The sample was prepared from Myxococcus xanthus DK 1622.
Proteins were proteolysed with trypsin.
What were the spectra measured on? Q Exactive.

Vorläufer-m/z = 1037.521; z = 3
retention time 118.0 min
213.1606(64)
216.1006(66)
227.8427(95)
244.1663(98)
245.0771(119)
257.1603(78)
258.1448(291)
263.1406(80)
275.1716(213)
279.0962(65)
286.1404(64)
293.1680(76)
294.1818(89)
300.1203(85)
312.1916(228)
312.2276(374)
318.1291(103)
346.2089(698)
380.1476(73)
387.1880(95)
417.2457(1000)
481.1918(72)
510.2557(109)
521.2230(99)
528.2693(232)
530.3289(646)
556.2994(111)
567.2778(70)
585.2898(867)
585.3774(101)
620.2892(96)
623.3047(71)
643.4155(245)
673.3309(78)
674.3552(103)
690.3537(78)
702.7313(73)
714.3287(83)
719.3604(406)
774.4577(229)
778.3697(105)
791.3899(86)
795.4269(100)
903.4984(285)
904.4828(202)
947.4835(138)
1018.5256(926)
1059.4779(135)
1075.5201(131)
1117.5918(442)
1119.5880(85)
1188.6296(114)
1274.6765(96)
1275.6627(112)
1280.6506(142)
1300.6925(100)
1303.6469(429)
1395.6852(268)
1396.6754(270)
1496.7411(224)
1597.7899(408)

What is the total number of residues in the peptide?
28 residues.

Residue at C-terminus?
Residue: lysine (K).

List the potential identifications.
VVLYDEPTTGLDPITTDYVDEMILAAQK
Reliability: 99%

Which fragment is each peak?
213.1606 = internal VL; 245.0771 = internal DE; 257.1603 = y5-NH3 2+; 258.1448 = y2-NH3; 263.1406 = internal YV; 275.1716 = y2; 279.0962 = internal YD; 286.1404 = internal GLD; 294.1818 = internal PIT-H2O; 300.1203 = internal TTD-H2O; 312.1916 = internal PIT; 312.2276 = b3; 318.1291 = internal TTD; 346.2089 = y3; 380.1476 = internal TDY; 387.1880 = internal TGLD; 417.2457 = y4; 481.1918 = internal TTDY; 521.2230 = internal LYDE; 528.2693 = internal PITTD; 530.3289 = y5; 585.2898 = internal PTTGLD; 643.4155 = y6; 719.3604 = b6; 774.4577 = y7; 903.4984 = y8; 1018.5256 = b9; 1075.5201 = b10; 1117.5918 = y10; 1188.6296 = b11; 1280.6506 = y11; 1303.6469 = b12; 1395.6852 = y12; 1496.7411 = y13; 1597.7899 = y14

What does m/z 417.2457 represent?
The ion at m/z 417.2457 is y4, corresponding to the last 4 residues (AAQK), charge 1+.

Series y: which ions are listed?
y2, y3, y4, y5, y6, y7, y8, y10, y11, y12, y13 and y14.

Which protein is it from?
ABC transporter, ATP-binding protein (MXAN_3718, Q1D619), residues 159 to 186.

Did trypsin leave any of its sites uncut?
Missed cleavages: none.